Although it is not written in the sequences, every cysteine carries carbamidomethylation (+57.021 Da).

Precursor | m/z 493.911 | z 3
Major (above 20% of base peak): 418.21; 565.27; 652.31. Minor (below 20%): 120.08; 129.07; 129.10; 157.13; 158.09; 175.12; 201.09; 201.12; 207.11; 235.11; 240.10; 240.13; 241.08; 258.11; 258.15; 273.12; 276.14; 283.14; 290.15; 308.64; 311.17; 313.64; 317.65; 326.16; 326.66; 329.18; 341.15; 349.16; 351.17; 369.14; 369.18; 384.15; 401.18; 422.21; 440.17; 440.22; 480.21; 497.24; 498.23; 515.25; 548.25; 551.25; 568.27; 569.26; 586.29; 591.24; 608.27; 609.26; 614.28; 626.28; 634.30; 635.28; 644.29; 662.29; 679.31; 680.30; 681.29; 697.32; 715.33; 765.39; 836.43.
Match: EKEQEAISFQDR
Probability correct: 99%
PTMs: none; Formula: C62H98N18O24; Bonds covered: 9 of 11; From protein: Coiled-coil domain-containing protein 91 (CCDC91, Q7Z6B0); Position in protein: 176-187; Protein's organism: Homo sapiens; Precursor neutral mass: 1478.711 Da
Peak identities: 175.12 -> y1, 290.15 -> y2, 418.21 -> y3, 565.27 -> y4, 283.14 -> y4++, 652.31 -> y5, 326.66 -> y5++, 765.39 -> y6, 836.43 -> y7, 258.15 -> b2, 515.25 -> b4, 644.29 -> b5, 715.33 -> b6, 158.09 -> y1-NH3, 273.12 -> y2-NH3, 401.18 -> y3-NH3, 548.25 -> y4-NH3, 634.30 -> y5-H2O, 635.28 -> y5-NH3, 240.13 -> b2-H2O, 369.18 -> b3-H2O, 497.24 -> b4-H2O, 626.28 -> b5-H2O, 313.64 -> b5-H2O++, 697.32 -> b6-H2O, 349.16 -> b6-H2O++, 201.09 -> int EA, 201.12 -> int IS, 207.11 -> int SF-CO, 235.11 -> int SF, 240.10 -> int EQ-H2O, 258.11 -> int EQ, 276.14 -> int FQ, 120.08 -> imm F

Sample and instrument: Source species: Homo sapiens. Cleaved with trypsin. Spectra were acquired by HCD fragmentation.